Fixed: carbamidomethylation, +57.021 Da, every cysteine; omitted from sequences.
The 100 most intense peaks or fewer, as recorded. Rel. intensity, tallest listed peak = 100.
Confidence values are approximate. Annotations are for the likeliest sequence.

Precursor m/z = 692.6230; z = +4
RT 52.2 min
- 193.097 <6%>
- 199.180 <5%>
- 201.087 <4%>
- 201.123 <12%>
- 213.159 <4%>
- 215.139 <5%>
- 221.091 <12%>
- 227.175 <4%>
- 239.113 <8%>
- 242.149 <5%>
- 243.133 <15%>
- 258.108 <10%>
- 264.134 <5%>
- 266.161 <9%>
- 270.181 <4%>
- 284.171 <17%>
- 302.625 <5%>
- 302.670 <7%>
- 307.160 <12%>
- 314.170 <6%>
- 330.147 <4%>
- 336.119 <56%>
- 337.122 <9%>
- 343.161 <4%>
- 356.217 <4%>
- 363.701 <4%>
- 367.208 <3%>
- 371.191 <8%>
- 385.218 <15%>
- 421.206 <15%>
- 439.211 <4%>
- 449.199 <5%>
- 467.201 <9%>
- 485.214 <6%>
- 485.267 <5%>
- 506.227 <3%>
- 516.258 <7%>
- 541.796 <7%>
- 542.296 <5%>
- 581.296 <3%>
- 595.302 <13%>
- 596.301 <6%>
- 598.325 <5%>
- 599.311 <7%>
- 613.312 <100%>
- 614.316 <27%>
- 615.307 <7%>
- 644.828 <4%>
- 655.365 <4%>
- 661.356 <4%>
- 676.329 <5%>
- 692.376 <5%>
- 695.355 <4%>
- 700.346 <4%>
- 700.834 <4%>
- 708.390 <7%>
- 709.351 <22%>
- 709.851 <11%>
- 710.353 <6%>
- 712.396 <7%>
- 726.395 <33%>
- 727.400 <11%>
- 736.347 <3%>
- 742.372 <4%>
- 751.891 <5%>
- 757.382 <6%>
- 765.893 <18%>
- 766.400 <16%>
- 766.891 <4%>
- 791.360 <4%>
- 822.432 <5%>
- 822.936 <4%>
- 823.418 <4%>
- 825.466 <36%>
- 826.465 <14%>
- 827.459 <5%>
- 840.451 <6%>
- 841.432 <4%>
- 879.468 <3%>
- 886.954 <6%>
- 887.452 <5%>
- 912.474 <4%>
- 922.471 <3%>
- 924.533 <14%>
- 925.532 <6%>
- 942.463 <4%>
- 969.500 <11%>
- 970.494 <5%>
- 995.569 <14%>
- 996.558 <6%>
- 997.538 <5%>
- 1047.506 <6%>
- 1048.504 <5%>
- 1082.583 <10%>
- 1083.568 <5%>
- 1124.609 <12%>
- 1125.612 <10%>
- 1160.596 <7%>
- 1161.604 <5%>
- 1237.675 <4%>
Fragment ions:
- a2, 193.097
- LI-CO internal, 199.180
- EA internal, 201.087
- VL internal, 213.159
- EL-CO internal, 215.139
- b2, 221.091
- LI internal, 227.175
- TH internal, 239.113
- QI internal, 242.149
- EL internal, 243.133
- QE internal, 258.108
- y2-H2O, 266.161
- AVV internal, 270.181
- y2, 284.171
- y5 2+, 307.160
- IEA internal, 314.170
- PMT internal, 330.147
- b3, 336.119
- b3 13C, 337.122
- GDIG internal, 343.161
- ELI internal, 356.217
- y6 2+, 363.701
- y3-H2O, 367.208
- IQE internal, 371.191
- y3, 385.218
- a4, 421.206
- b4, 449.199
- b5, 506.227
- y4, 516.258
- y5-H2O, 595.302
- y5-H2O 13C, 596.301
- y5, 613.312
- y5 13C, 614.316
- b12 2+, 644.828
- b7, 676.329
- b13-H2O 2+, 700.346
- b13-NH3 2+, 700.834
- y6-H2O, 708.390
- b13 2+, 709.351
- b13 2+ 13C, 709.851
- b13 2+ 13C2, 710.353
- y6, 726.395
- y6 13C, 727.400
- b14-NH3 2+, 757.382
- b14 2+, 765.893
- b14 2+ 13C, 766.400
- b8, 791.360
- b15 2+, 822.432
- b15 2+ 13C, 822.936
- y7, 825.466
- y7 13C, 826.465
- b16 2+, 886.954
- b16 2+ 13C, 887.452
- b17 2+, 922.471
- y8, 924.533
- y8 13C, 925.532
- y9, 995.569
- b10, 1047.506
- b10 13C, 1048.504
- y10, 1124.609
- y10 13C, 1125.612
- b11, 1160.596
- b11 13C, 1161.604
Putative IDs:
1. YGDIGGLDKQIQELIEAVVLPMTHK, probability 99%
Modified residues: none | Formula: C124H203N31O38S | Calculated mass: 2766.4626 Da | Matched intensity: 78% | Bonds covered: 20 of 24 | Species: Echinococcus multilocularis

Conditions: Sample source (organism): Echinococcus multilocularis. The proteins were cleaved with trypsin. Spectra were acquired by HCD fragmentation.